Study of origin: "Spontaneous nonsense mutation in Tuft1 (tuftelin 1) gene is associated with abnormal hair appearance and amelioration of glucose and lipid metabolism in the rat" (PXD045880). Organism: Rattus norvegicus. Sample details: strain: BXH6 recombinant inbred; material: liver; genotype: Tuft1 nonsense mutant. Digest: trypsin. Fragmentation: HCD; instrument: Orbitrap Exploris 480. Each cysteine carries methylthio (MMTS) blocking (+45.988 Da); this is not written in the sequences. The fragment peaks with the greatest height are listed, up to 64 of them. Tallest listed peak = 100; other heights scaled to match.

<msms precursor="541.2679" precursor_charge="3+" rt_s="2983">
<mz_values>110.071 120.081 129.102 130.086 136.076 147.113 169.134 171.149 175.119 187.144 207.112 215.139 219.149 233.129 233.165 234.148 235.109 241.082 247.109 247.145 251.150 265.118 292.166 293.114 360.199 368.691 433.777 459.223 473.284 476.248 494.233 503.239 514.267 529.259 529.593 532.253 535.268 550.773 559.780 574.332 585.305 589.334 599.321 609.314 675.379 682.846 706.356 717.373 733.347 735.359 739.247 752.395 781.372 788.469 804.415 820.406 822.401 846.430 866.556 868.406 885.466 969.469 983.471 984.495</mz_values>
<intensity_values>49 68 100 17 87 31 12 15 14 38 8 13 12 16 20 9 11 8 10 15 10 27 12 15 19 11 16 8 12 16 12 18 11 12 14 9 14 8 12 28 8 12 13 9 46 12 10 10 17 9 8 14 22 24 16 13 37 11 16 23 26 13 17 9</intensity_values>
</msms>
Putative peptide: QEFVIHSPTM(+15.99)TSTK (99%)
Modifications: oxidation on M10 | Mass error: +0.1 ppm | Share of listed intensity explained: 37% | Bonds covered: 7 of 13 | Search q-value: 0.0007 | Source protein: Acyl-coenzyme A oxidase (Acox2, A6K0B3) | Measured neutral mass: 1620.782 Da | Residues whose order the peaks leave open: Q1-E2, P8-T13
Peak annotations:
y1-H2O: 129.10
immonium F: 120.08
immonium H: 110.07
y1: 147.11
y8: 868.41
y7: 781.37
y9++: 503.24
y1-NH3: 130.09
y8-CH4SO: 804.42
parent-H2O+++: 535.27
b5-H2O: 599.32
y10++: 559.78
y12++: 682.85
y9-H2O++: 494.23
b6-H2O++: 368.69
y7-CH4SO: 717.37
y11++: 609.31
b2-NH3: 241.08
y10-H2O++: 550.77